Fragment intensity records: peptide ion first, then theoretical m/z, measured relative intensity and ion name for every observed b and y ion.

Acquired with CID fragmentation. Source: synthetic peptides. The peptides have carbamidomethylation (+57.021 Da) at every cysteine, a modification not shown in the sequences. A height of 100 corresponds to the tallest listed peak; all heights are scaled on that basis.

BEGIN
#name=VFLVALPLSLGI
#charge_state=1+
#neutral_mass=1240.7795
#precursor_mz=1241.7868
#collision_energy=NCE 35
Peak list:
[530.334,4] [b5+];
[599.376,88] [y6+];
[643.418,30] [b6+];
[712.460,66] [y7+];
[740.471,8] [b7+];
[783.497,9] [y8+];
[853.555,22] [b8+];
[882.566,9] [y9+];
[940.587,62] [b9+];
[995.650,7] [y10+];
[1053.671,100] [b10+];
[1110.692,72] [b11+]
END

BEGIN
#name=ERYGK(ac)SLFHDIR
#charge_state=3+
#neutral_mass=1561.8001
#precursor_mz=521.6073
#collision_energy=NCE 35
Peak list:
[175.119,3] [y1+];
[225.111,2] [b3++];
[270.648,4] [y4++];
[286.151,1] [b2+];
[288.203,55] [y2+];
[344.182,4] [y5++];
[382.190,2] [b6++];
[400.724,1] [y6++];
[403.230,5] [y3+];
[438.732,3] [b7++];
[444.240,2] [y7++];
[512.267,24] [b8++];
[540.289,11] [y4+];
[557.804,1] [y9++];
[580.796,5] [b9++];
[638.309,100] [b10++];
[676.341,2] [b5+];
[687.357,13] [y5+];
[694.852,1] [b11++];
[717.386,1] [y11++];
[763.373,4] [b6+];
[800.441,2] [y6+];
[876.457,7] [b7+];
[1023.526,6] [b8+]
END

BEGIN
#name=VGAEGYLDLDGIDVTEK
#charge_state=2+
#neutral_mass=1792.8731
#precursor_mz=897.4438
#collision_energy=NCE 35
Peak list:
[276.155,1] [y2+];
[357.177,4] [b4+];
[377.203,13] [y3+];
[414.198,2] [b5+];
[438.719,3] [y8++];
[476.271,13] [y4+];
[577.262,18] [b6+];
[591.298,44] [y5+];
[609.317,1] [y11++];
[690.346,20] [b7+];
[690.848,15] [y12++];
[704.383,8] [y6+];
[719.359,2] [y13++];
[761.404,50] [y7+];
[783.880,4] [y14++];
[805.373,23] [b8+];
[819.399,7] [y15++];
[847.910,13] [y16++];
[876.431,59] [y8+];
[918.457,9] [b9+];
[989.515,36] [y9+];
[1033.484,33] [b10+];
[1090.505,7] [b11+];
[1104.542,100] [y10+];
[1203.589,17] [b12+];
[1217.626,93] [y11+];
[1318.616,13] [b13+];
[1380.689,20] [y12+];
[1417.685,22] [b14+];
[1437.711,33] [y13+];
[1518.732,3] [b15+];
[1647.775,8] [b16+]
END

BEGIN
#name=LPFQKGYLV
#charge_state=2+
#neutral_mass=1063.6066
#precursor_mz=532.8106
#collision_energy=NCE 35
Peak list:
[211.144,5] [b2+];
[231.170,5] [y2+];
[358.213,2] [b3+];
[417.729,7] [b7++];
[427.742,10] [y7++];
[474.271,26] [b8++];
[476.269,100] [y8++];
[486.271,4] [b4+];
[579.350,5] [y5+];
[614.366,4] [b5+];
[671.388,2] [b6+];
[707.409,5] [y6+];
[834.451,12] [b7+];
[854.477,18] [y7+];
[947.535,8] [b8+];
[951.530,6] [y8+]
END

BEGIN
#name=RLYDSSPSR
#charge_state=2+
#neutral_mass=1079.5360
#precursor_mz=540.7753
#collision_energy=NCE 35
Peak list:
[175.119,4] [y1+];
[270.192,1] [b2+];
[324.651,2] [y6++];
[359.204,4] [y3+];
[410.203,1] [b7++];
[433.256,5] [b3+];
[446.236,3] [y4+];
[533.268,100] [y5+];
[548.283,74] [b4+];
[635.315,3] [b5+];
[648.295,3] [y6+];
[722.347,15] [b6+];
[811.358,6] [y7+];
[906.432,7] [b8+];
[924.442,8] [y8+]
END

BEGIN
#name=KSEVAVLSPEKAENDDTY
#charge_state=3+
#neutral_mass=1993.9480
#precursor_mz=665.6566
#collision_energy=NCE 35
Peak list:
[283.129,5] [y2+];
[364.221,1] [b7++];
[398.156,2] [y3+];
[407.737,3] [b8++];
[513.183,1] [y4+];
[515.282,2] [b5+];
[520.785,1] [b10++];
[584.832,5] [b11++];
[591.251,9] [y10++];
[614.351,4] [b6+];
[620.351,6] [b12++];
[627.226,5] [y5+];
[634.768,6] [y11++];
[684.872,12] [b13++];
[691.310,1] [y12++];
[727.435,7] [b7+];
[740.844,1] [y13++];
[741.894,9] [b14++];
[756.268,2] [y6+];
[799.407,10] [b15++];
[814.467,7] [b8+];
[827.305,3] [y7+];
[856.921,20] [b16++];
[890.418,1] [y16++];
[907.444,100] [b17++];
[933.934,3] [y17++]
END

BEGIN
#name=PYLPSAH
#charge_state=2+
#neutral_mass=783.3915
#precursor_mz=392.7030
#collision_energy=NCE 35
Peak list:
[156.077,18] [y1+];
[227.114,4] [y2+];
[261.123,83] [b2+];
[314.146,4] [y3+];
[374.207,58] [b3+];
[411.199,94] [y4+];
[471.260,1] [b4+];
[524.283,100] [y5+];
[558.292,1] [b5+];
[629.329,10] [b6+];
[687.346,20] [y6+]
END

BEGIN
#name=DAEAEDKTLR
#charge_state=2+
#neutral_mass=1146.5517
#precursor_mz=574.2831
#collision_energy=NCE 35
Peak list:
[175.119,10] [y1+];
[187.071,18] [b2+];
[288.203,10] [y2+];
[316.114,31] [b3+];
[316.690,11] [y5++];
[381.211,2] [y6++];
[387.151,15] [b4+];
[389.251,29] [y3+];
[416.730,73] [y7++];
[481.251,50] [y8++];
[516.770,96] [y9++];
[517.346,100] [y4+];
[631.221,16] [b6+];
[632.373,56] [y5+];
[759.316,3] [b7+];
[761.415,63] [y6+];
[832.452,75] [y7+];
[860.363,5] [b8+];
[961.495,16] [y8+];
[973.447,9] [b9+]
END

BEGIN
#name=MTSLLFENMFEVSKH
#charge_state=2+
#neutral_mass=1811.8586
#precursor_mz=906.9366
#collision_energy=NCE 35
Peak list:
[284.172,7] [y2+];
[320.127,2] [b3+];
[371.204,14] [y3+];
[433.212,4] [b4+];
[470.272,15] [y4+];
[496.237,2] [y8++];
[546.296,10] [b5+];
[599.315,15] [y5+];
[634.292,8] [y10++];
[690.834,19] [y11++];
[693.364,6] [b6+];
[746.383,23] [y6+];
[747.376,24] [y12++];
[790.893,47] [y13++];
[822.407,8] [b7+];
[829.402,2] [b14++];
[841.416,19] [y14++];
[877.424,14] [y7+];
[936.450,4] [b8+];
[991.467,42] [y8+];
[1067.490,9] [b9+];
[1120.509,53] [y9+];
[1214.558,5] [b10+];
[1267.578,100] [y10+];
[1343.601,9] [b11+];
[1380.662,28] [y11+];
[1442.669,13] [b12+];
[1493.746,4] [y12+];
[1529.701,6] [b13+];
[1580.778,4] [y13+];
[1657.796,10] [b14+]
END

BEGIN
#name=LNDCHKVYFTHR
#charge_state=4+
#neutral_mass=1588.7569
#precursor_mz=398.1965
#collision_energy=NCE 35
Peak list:
[175.119,1] [y1+];
[228.134,3] [b2+];
[280.651,2] [y4++];
[312.178,5] [y2+];
[343.161,2] [b3+];
[362.182,3] [y5++];
[363.198,2] [y8+++];
[384.677,1] [b6++];
[411.716,4] [y6++];
[413.226,4] [y3+];
[416.542,12] [y9+++];
[454.884,51] [y10+++];
[475.764,4] [y7++];
[492.898,100] [y11+++];
[544.293,3] [y8++];
[560.294,4] [y4+];
[589.277,1] [b9++];
[624.309,2] [y9++];
[723.357,3] [y5+]
END

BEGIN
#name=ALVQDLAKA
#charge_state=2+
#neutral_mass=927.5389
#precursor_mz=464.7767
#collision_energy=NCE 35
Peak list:
[185.128,25] [b2+];
[218.150,15] [y2+];
[284.197,14] [b3+];
[289.187,7] [y3+];
[372.716,36] [y7++];
[402.271,4] [y4+];
[412.255,9] [b4+];
[420.253,100] [b8++];
[429.258,6] [y8++];
[517.298,12] [y5+];
[527.282,5] [b5+];
[640.366,10] [b6+];
[645.357,34] [y6+];
[711.404,55] [b7+];
[744.425,58] [y7+];
[839.499,6] [b8+]
END

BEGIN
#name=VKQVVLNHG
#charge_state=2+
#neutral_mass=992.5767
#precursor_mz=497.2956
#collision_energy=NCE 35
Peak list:
[213.098,7] [y2+];
[228.171,35] [b2+];
[327.141,17] [y3+];
[356.229,27] [b3+];
[383.714,2] [y7++];
[440.225,35] [y4+];
[447.761,40] [y8++];
[455.298,19] [b4+];
[459.780,27] [b8++];
[539.294,44] [y5+];
[554.366,20] [b5+];
[638.362,54] [y6+];
[667.450,13] [b6+];
[766.421,100] [y7+];
[781.493,5] [b7+]
END